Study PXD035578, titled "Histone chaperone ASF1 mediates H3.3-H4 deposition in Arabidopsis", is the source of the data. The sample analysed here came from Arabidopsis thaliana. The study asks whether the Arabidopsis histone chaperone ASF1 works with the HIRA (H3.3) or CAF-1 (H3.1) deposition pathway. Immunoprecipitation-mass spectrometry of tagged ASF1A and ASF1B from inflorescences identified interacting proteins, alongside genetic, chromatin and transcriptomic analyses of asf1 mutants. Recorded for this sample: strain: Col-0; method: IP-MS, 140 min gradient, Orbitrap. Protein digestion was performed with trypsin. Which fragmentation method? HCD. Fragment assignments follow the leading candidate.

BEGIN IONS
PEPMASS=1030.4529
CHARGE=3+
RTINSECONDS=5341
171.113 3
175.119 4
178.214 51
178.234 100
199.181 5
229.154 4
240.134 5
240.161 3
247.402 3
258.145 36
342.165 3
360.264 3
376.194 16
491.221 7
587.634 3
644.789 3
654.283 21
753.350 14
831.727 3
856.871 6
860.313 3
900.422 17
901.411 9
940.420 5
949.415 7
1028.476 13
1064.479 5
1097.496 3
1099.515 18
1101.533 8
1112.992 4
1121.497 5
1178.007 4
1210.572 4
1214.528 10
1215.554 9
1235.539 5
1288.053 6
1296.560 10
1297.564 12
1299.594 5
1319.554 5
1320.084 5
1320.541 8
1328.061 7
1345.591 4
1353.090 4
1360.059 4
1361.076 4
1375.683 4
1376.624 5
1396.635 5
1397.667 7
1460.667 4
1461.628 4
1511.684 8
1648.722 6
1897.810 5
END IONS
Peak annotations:
175.119: y1+
376.194: y3+
491.221: y4+
654.283: y5+
753.350: y6+
900.422: y7+
1028.476: y8+
1099.515: y9+
856.871: y14++
1360.059: y23++
258.145: b3+
1511.684: y13-CH4SO+
1328.061: y23-CH4SO++
240.134: b3-H2O+
Peptide call: SGILGENNNM[Oxidation]VTMHDVM[Oxidation]DAQFVYDNSR
Conf.: tentative, 50%
Competing matches: SGILGENNNMVTM[Oxidation]HDVM[Oxidation]DAQFVYDNSR (tentative, 45%)
The doubt is over which residue is modified.
Observed mass: 3088.337 Da